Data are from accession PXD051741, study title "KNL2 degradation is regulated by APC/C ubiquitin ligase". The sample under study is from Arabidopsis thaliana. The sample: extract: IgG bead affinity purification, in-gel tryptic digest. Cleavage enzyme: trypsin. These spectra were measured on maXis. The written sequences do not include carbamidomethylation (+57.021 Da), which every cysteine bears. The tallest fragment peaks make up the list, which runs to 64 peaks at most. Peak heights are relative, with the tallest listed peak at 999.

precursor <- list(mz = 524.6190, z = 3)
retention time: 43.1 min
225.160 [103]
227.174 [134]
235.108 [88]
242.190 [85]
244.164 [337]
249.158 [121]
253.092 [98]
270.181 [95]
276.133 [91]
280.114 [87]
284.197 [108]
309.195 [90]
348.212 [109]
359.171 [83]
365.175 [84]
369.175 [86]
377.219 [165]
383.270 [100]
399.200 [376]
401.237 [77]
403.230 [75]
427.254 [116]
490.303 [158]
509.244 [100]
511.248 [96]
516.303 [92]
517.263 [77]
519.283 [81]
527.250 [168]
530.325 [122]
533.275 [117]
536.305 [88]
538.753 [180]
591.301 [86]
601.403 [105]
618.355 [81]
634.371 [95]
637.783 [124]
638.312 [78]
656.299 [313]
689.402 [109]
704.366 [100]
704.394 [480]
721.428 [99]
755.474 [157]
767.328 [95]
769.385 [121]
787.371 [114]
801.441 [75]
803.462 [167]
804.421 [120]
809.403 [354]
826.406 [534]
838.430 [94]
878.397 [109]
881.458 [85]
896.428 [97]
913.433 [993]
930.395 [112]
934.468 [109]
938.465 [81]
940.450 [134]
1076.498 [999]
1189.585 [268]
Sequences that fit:
- LLGVIYSGLEQHDK [very strong]
Mods: none
Monoisotopic mass: 1570.8355 Da
Error: -0.2 ppm
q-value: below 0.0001
Annotation: 227.17: b2; 253.09: internal HD; 270.18: internal LGV; 284.20: b3; 383.27: b4; 399.20: y3; 509.24: y4-H2O; 527.25: y4; 538.75: y9++; 656.30: y5; 704.37: b13-H2O++; 769.39: y6; 803.46: b8; 826.41: y7; 913.43: y8; 1076.50: y9; 1189.59: y10